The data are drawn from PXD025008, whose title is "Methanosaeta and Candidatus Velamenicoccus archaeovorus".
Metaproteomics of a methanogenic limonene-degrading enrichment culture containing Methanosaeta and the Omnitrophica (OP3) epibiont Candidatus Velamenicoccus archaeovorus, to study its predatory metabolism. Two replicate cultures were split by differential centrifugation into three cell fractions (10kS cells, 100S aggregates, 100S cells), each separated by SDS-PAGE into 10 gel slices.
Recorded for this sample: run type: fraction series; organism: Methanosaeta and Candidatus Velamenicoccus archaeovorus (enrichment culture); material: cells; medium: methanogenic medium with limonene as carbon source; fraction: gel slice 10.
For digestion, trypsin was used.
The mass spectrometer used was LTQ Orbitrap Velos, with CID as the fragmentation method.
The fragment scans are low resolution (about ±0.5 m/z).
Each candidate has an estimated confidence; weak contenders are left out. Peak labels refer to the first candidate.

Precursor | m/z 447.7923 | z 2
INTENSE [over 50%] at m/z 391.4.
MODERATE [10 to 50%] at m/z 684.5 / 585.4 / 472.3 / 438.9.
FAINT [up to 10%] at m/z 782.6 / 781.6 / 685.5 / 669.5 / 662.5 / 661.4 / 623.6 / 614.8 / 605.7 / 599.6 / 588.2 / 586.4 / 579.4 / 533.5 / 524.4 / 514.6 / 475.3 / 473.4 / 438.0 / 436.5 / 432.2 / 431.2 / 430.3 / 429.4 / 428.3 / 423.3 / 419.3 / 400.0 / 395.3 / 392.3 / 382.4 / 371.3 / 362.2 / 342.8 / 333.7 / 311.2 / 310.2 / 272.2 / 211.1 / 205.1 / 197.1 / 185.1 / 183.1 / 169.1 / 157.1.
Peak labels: 391.4 = y_7++ | 585.4 = y_5 | 472.3 = y_4 | 684.5 = y_6 | 438.9 = parent-H2O++ | 310.2 = b_3 | 423.3 = b_4 | 211.1 = b_2 | 781.6 = y_7 | 371.3 = y_3 | 586.4 = y_5 isotope | 685.5 = y_6 isotope | 395.3 = a_4 | 272.2 = y_2 | 473.4 = y_4 isotope | 524.4 = b_5 | 183.1 = a_2 | 342.8 = y_6++ | 782.6 = y_7 isotope
Proposed peptides:
* IPVLTVPR (confidence 0.99)
Modifications: none; Monoisotopic mass: 893.5698 Da; Explained intensity: 78%; Bond coverage: 6 of 7; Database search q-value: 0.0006; Stretches of unproven order: P7-R8